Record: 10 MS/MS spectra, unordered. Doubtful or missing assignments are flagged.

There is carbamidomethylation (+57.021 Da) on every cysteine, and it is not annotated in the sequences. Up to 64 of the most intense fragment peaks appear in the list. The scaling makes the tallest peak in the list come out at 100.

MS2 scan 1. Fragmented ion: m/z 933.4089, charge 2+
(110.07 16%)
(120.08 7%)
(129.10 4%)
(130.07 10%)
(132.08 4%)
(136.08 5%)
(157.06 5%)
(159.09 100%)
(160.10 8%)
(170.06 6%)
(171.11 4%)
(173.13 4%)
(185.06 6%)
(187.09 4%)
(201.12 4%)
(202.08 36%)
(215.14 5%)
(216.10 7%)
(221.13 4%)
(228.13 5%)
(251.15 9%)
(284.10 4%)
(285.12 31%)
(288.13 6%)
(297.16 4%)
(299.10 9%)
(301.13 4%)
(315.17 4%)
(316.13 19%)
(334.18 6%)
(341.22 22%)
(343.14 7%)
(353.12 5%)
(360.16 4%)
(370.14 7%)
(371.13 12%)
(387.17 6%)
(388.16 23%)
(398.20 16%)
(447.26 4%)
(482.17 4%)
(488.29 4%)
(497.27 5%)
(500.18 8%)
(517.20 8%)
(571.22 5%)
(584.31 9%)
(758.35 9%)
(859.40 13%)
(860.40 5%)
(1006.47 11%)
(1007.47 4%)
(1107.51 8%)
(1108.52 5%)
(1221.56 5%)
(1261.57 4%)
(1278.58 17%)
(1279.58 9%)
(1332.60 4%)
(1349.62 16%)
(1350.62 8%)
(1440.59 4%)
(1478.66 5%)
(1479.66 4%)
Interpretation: unidentified
Observed mass: 1864.803 Da

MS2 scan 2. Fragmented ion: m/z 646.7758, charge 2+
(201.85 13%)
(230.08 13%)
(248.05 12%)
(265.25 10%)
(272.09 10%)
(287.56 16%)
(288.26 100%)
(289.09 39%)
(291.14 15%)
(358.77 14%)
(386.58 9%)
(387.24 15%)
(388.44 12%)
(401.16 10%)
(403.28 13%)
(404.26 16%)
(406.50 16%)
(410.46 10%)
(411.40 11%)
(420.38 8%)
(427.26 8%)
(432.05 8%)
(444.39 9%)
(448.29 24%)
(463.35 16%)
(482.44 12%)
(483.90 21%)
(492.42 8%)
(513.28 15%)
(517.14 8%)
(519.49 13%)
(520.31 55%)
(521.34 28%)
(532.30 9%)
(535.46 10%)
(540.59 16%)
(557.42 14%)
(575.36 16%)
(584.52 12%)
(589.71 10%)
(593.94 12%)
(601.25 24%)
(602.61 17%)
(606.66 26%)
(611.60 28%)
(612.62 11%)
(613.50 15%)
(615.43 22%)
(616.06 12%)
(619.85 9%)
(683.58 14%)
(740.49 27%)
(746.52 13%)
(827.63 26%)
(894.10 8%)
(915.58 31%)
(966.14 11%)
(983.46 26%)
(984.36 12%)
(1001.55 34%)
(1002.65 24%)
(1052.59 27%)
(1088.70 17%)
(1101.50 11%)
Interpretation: TQRS[+79.9663]ERS[+79.9663]IR
Estimated confidence: moderate
Other contenders: T[+79.9663]QRSERS[+79.9663]IR (very weak); T[+79.9663]QRS[+79.9663]ERSIR (very weak)
The site of the modification is ambiguous.
Observed mass: 1291.537 Da
Peak annotations (best match):
(201.85 13%) <none>
(230.08 13%) <b2>
(248.05 12%) <none>
(265.25 10%) <none>
(272.09 10%) <none>
(287.56 16%) <none>
(288.26 100%) <y2>
(289.09 39%) <none>
(291.14 15%) <none>
(358.77 14%) <none>
(386.58 9%) <none>
(387.24 15%) <none>
(388.44 12%) <none>
(401.16 10%) <none>
(403.28 13%) <none>
(404.26 16%) <none>
(406.50 16%) <none>
(410.46 10%) <none>
(411.40 11%) <none>
(420.38 8%) <none>
(427.26 8%) <none>
(432.05 8%) <none>
(444.39 9%) <none>
(448.29 24%) <none>
(463.35 16%) <none>
(482.44 12%) <none>
(483.90 21%) <none>
(492.42 8%) <none>
(513.28 15%) <none>
(517.14 8%) <none>
(519.49 13%) <none>
(520.31 55%) <none>
(521.34 28%) <none>
(532.30 9%) <y7 2+>
(535.46 10%) <none>
(540.59 16%) <none>
(557.42 14%) <none>
(575.36 16%) <none>
(584.52 12%) <b5-H3PO4>
(589.71 10%) <none>
(593.94 12%) <none>
(601.25 24%) <none>
(602.61 17%) <none>
(606.66 26%) <none>
(611.60 28%) <y4>
(612.62 11%) <y4 iso1>
(613.50 15%) <none>
(615.43 22%) <none>
(616.06 12%) <none>
(619.85 9%) <none>
(683.58 14%) <none>
(740.49 27%) <y5 or b6-H3PO4>
(746.52 13%) <none>
(827.63 26%) <none>
(894.10 8%) <none>
(915.58 31%) <none>
(966.14 11%) <none>
(983.46 26%) <none>
(984.36 12%) <none>
(1001.55 34%) <none>
(1002.65 24%) <none>
(1052.59 27%) <none>
(1088.70 17%) <none>
(1101.50 11%) <b8-NH3>

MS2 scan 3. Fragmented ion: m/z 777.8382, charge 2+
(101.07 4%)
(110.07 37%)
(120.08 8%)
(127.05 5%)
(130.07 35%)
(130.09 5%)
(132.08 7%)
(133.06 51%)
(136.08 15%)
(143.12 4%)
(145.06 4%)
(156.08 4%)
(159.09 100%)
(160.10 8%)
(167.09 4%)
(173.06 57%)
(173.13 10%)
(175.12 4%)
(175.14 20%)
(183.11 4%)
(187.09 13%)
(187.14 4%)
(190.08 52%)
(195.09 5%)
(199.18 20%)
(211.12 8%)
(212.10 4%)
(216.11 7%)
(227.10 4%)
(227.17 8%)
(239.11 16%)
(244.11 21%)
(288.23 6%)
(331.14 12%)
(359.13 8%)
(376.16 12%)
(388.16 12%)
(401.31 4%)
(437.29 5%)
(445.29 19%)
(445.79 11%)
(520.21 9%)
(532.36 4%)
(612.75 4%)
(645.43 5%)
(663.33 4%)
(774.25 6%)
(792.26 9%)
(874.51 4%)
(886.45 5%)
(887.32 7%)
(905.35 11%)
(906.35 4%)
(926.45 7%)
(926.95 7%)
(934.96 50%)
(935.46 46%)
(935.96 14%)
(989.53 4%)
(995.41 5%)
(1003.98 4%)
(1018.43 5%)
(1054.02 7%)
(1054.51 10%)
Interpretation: no reliable match
Observed mass: 1553.662 Da

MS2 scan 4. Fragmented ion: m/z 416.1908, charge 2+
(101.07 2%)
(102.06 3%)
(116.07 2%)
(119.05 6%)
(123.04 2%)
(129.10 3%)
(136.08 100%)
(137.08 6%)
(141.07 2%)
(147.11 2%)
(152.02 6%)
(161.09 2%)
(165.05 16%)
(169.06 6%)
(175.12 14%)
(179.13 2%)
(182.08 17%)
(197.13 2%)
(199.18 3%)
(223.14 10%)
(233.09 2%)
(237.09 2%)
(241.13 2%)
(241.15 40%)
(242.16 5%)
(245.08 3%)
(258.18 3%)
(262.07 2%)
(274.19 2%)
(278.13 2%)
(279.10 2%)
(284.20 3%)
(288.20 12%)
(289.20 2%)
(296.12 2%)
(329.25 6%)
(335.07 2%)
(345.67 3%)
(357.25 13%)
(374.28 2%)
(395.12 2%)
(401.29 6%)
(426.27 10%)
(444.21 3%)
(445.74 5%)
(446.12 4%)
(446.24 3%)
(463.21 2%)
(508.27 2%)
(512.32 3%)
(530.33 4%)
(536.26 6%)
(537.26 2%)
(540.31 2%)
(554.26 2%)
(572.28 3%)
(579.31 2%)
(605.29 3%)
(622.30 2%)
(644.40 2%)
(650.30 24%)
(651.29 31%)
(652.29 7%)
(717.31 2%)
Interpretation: no confident match
Observed mass: 830.367 Da

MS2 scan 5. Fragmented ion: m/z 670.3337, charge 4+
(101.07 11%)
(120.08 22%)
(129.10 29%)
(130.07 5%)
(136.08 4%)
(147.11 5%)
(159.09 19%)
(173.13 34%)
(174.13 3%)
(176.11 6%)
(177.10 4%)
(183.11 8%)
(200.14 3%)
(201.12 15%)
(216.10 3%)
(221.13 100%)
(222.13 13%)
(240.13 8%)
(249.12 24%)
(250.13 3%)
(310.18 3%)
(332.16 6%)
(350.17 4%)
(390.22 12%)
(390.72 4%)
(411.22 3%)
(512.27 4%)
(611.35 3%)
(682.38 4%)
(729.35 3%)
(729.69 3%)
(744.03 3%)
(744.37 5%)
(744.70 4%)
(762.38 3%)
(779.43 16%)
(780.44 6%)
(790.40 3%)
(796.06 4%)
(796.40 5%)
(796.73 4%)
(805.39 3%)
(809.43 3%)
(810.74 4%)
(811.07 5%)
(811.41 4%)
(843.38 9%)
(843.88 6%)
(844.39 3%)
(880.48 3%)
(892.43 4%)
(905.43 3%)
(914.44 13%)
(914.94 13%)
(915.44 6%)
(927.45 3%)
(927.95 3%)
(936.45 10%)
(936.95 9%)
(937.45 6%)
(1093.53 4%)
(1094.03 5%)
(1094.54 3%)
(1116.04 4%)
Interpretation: unknown
Observed mass: 2677.306 Da

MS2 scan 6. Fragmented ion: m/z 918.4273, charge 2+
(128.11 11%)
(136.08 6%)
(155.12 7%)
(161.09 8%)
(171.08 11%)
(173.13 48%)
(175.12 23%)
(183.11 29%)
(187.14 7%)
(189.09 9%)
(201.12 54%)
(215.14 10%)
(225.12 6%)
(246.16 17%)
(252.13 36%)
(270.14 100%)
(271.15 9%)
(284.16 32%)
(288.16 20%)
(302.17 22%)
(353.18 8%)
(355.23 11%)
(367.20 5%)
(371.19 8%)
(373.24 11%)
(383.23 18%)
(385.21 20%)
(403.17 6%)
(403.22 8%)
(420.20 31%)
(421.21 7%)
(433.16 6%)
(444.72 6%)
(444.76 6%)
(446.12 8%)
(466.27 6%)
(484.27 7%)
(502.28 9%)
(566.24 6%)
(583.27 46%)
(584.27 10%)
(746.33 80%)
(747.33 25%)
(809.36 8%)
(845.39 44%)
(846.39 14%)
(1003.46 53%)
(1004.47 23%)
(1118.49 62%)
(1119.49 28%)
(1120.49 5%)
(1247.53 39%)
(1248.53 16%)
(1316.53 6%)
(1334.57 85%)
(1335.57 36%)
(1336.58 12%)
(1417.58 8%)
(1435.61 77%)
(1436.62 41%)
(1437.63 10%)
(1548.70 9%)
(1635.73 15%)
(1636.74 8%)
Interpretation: unidentified
Observed mass: 1834.840 Da

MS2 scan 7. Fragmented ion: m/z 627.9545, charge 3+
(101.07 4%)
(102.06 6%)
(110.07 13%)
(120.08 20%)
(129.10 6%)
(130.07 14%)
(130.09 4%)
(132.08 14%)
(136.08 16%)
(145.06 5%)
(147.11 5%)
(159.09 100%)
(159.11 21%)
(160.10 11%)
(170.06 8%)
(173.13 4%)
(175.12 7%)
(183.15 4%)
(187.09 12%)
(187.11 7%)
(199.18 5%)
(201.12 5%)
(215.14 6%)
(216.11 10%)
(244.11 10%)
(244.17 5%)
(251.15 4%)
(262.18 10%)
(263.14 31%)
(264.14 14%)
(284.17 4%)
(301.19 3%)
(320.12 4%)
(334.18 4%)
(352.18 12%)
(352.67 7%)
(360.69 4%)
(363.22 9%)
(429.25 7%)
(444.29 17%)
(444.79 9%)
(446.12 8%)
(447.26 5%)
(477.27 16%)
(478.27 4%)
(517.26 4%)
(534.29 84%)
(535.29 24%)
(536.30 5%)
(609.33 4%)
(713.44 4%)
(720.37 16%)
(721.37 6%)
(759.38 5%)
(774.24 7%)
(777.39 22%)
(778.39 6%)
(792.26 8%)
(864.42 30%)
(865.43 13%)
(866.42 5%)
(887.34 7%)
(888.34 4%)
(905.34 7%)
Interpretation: no reliable match
Observed mass: 1880.842 Da

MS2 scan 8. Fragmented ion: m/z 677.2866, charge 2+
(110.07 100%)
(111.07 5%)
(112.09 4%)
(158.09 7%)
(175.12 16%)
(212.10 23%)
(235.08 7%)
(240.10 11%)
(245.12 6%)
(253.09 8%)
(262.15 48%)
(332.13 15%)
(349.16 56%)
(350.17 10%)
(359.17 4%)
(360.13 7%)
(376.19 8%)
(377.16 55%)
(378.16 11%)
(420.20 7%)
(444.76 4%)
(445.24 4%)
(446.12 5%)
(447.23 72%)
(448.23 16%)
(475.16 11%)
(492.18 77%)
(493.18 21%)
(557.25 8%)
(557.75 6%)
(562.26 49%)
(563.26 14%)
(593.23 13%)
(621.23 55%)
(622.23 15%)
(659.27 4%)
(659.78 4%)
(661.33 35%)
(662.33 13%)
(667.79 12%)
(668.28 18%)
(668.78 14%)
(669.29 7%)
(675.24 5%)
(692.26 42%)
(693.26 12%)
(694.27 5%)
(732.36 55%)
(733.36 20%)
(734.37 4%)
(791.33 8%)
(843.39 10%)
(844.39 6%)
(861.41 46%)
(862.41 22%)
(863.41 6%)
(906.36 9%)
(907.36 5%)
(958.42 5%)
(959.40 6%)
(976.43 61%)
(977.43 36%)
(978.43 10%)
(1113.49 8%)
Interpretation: T[+79.9663]KT[+79.9663]AEVWNSR with an M+2 precursor
Estimated confidence: weak
Other contenders: T[+79.9663]KT[+79.9663]AEVWN[+0.9840]SR with an M+1 precursor (weak)
The extra dalton could be deamidation or an isotope peak.
Observed mass: 1352.559 Da (M+2 peak)
Peak annotations (best match):
(110.07 100%) <none>
(111.07 5%) <none>
(112.09 4%) <none>
(158.09 7%) <y1-NH3>
(175.12 16%) <y1>
(212.10 23%) <b2-H3PO4>
(235.08 7%) <none>
(240.10 11%) <none>
(245.12 6%) <y2-NH3>
(253.09 8%) <none>
(262.15 48%) <y2>
(332.13 15%) <none>
(349.16 56%) <none>
(350.17 10%) <none>
(359.17 4%) <y3-NH3>
(360.13 7%) <none>
(376.19 8%) <y3>
(377.16 55%) <none>
(378.16 11%) <none>
(420.20 7%) <none>
(444.76 4%) <none>
(445.24 4%) <none>
(446.12 5%) <none>
(447.23 72%) <none>
(448.23 16%) <none>
(475.16 11%) <none>
(492.18 77%) <none>
(493.18 21%) <none>
(557.25 8%) <none>
(557.75 6%) <none>
(562.26 49%) <y4>
(563.26 14%) <y4 iso1>
(593.23 13%) <b5-H3PO4>
(621.23 55%) <none>
(622.23 15%) <none>
(659.27 4%) <none>
(659.78 4%) <none>
(661.33 35%) <y5>
(662.33 13%) <y5 iso1>
(667.79 12%) <none>
(668.28 18%) <none>
(668.78 14%) <none>
(669.29 7%) <none>
(675.24 5%) <none>
(692.26 42%) <b6-H3PO4>
(693.26 12%) <b6-H3PO4 iso1>
(694.27 5%) <none>
(732.36 55%) <none>
(733.36 20%) <none>
(734.37 4%) <none>
(791.33 8%) <none>
(843.39 10%) <y7-H2O>
(844.39 6%) <none>
(861.41 46%) <y7>
(862.41 22%) <y7 iso1>
(863.41 6%) <none>
(906.36 9%) <none>
(907.36 5%) <none>
(958.42 5%) <b7-H2O>
(959.40 6%) <b7-NH3>
(976.43 61%) <b7>
(977.43 36%) <b7 iso1>
(978.43 10%) <none>
(1113.49 8%) <none>

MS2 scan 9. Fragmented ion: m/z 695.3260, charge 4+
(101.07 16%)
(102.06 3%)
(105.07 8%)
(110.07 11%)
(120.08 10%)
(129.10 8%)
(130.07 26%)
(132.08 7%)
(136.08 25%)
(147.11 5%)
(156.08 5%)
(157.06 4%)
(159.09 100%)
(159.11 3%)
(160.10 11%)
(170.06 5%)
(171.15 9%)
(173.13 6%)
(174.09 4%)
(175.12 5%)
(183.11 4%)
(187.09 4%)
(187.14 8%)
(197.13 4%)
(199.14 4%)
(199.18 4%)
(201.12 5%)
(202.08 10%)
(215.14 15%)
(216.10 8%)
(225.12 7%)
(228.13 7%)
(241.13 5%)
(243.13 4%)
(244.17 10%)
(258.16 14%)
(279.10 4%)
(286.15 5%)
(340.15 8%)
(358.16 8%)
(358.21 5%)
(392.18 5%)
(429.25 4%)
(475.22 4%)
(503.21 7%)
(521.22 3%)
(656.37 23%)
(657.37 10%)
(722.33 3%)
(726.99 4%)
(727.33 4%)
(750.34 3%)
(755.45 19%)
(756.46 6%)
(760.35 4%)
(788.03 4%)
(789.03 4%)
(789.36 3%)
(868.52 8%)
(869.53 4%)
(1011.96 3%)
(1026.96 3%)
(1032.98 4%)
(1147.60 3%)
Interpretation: no peptide assigned
Observed mass: 2777.275 Da

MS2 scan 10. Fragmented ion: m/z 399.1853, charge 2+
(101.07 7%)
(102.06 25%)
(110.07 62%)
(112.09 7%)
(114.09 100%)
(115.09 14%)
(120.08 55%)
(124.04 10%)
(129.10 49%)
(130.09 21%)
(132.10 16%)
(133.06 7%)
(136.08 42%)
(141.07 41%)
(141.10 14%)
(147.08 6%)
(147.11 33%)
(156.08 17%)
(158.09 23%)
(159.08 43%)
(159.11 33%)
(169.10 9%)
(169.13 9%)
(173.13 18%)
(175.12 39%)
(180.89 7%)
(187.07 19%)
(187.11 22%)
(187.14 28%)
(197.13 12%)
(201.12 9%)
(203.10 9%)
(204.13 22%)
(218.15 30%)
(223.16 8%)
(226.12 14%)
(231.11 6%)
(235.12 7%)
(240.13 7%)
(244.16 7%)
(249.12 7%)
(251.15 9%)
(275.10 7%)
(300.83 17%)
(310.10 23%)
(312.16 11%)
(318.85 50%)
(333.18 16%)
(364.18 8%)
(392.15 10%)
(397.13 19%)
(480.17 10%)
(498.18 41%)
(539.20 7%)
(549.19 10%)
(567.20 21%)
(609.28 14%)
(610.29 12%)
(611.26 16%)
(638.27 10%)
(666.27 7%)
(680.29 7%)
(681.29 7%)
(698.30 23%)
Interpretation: EAPVT[+79.9663]AK with an M+2 precursor
Estimated confidence: very strong
Bond coverage: 6 of 6
Observed mass: 796.356 Da (M+2 peak)
Residues whose order the peaks leave open: none
Peak annotations:
(101.07 7%) <none>
(102.06 25%) <a1>
(110.07 62%) <none>
(112.09 7%) <none>
(114.09 100%) <none>
(115.09 14%) <none>
(120.08 55%) <none>
(124.04 10%) <none>
(129.10 49%) <y1-H2O>
(130.09 21%) <none>
(132.10 16%) <none>
(133.06 7%) <none>
(136.08 42%) <none>
(141.07 41%) <none>
(141.10 14%) <none>
(147.08 6%) <none>
(147.11 33%) <y1>
(156.08 17%) <none>
(158.09 23%) <none>
(159.08 43%) <none>
(159.11 33%) <none>
(169.10 9%) <none>
(169.13 9%) <none>
(173.13 18%) <a2>
(175.12 39%) <none>
(180.89 7%) <none>
(187.07 19%) <none>
(187.11 22%) <none>
(187.14 28%) <none>
(197.13 12%) <none>
(201.12 9%) <b2>
(203.10 9%) <none>
(204.13 22%) <none>
(218.15 30%) <y2>
(223.16 8%) <none>
(226.12 14%) <none>
(231.11 6%) <none>
(235.12 7%) <none>
(240.13 7%) <none>
(244.16 7%) <none>
(249.12 7%) <y5-H3PO4 2+>
(251.15 9%) <none>
(275.10 7%) <none>
(300.83 17%) <none>
(310.10 23%) <none>
(312.16 11%) <none>
(318.85 50%) <none>
(333.18 16%) <none>
(364.18 8%) <none>
(392.15 10%) <none>
(397.13 19%) <b4>
(480.17 10%) <b5-H3PO4 or y4-H2O>
(498.18 41%) <y4>
(539.20 7%) <none>
(549.19 10%) <none>
(567.20 21%) <none>
(609.28 14%) <none>
(610.29 12%) <none>
(611.26 16%) <none>
(638.27 10%) <none>
(666.27 7%) <y6>
(680.29 7%) <none>
(681.29 7%) <none>
(698.30 23%) <none>

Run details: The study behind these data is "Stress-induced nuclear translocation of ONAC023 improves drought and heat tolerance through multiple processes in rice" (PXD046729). Taxon: Oryza sativa. The instrument used was LTQ Orbitrap Velos. Expect fragment mass errors of up to 0.5 m/z.